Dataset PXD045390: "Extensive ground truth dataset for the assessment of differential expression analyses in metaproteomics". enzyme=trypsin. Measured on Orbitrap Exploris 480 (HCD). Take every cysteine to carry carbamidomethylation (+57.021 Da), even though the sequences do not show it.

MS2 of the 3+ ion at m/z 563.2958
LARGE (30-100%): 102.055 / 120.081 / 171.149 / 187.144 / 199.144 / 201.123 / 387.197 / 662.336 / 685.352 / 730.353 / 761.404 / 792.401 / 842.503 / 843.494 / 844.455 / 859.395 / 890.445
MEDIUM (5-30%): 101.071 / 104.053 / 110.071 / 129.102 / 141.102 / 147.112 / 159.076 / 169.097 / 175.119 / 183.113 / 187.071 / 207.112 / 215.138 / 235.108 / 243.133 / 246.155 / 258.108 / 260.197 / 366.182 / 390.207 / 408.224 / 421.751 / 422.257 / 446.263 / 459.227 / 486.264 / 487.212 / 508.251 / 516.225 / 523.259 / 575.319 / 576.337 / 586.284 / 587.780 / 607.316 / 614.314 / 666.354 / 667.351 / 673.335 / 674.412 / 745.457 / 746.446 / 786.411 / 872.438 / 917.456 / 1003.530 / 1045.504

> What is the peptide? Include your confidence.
{"VVSAEQAIEVSEADLK": "99%"}

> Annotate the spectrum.
890.445 y8, 662.336 y6, 171.149 a2, 761.404 y7, 685.352 b7, 102.055 imm. E, 199.144 b2, 260.197 y2, 129.102 y1-H2O, 1003.530 y9, 614.314 b6, 446.263 y4, 147.112 y1, 872.438 y8-H2O, 101.071 imm. Q

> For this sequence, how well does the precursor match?
The calculated m/z is 563.2965, so the error is -1.2 ppm.

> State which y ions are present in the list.
y1, y2, y4, y6, y7, y8 and y9.

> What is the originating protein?
Efflux protein (RL3724, Q1MCW7, Rhizobium johnstonii), residues 173 to 188 (shared; other genes: 9).